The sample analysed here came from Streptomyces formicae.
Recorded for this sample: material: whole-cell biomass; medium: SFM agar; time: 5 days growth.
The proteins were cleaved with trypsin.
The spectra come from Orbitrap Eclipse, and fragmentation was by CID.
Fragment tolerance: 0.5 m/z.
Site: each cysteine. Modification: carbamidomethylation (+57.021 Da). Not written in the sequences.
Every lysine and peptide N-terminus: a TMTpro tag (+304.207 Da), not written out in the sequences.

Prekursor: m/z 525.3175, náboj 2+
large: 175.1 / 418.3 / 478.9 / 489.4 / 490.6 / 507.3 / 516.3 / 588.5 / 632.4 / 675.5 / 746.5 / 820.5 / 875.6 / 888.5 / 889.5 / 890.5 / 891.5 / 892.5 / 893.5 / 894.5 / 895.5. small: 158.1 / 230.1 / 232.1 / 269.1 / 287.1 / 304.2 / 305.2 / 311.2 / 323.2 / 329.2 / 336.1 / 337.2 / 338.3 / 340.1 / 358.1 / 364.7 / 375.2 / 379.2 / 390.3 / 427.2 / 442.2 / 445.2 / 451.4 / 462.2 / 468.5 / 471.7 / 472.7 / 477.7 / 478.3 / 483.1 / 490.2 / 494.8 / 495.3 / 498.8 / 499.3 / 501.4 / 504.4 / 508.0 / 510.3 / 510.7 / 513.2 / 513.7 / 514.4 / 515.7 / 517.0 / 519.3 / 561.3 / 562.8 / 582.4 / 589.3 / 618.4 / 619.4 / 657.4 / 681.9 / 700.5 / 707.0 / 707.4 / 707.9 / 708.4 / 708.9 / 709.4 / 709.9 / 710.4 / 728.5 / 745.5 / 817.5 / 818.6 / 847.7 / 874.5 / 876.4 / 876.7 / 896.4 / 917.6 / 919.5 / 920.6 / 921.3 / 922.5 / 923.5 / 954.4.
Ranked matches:
1. IAVSAER, probability 0.50
2. LAVSAER, probability 0.50
Leucine and isoleucine cannot be told apart here.
Measured neutral mass: 1048.620 Da
What each peak is under the best match:
y1 175.1
y2-NH3 287.1
y2 304.2
y3 375.2
a1 390.3
b1 418.3
y4 462.2
b2 489.4
b2 isotope 490.2
prec-H2O 2+ 516.3
y5 561.3
b3 588.5
b3 isotope 589.3
y6 632.4
b4-H2O 657.4
b4 675.5
b5-H2O 728.5
b5 746.5
b6 875.6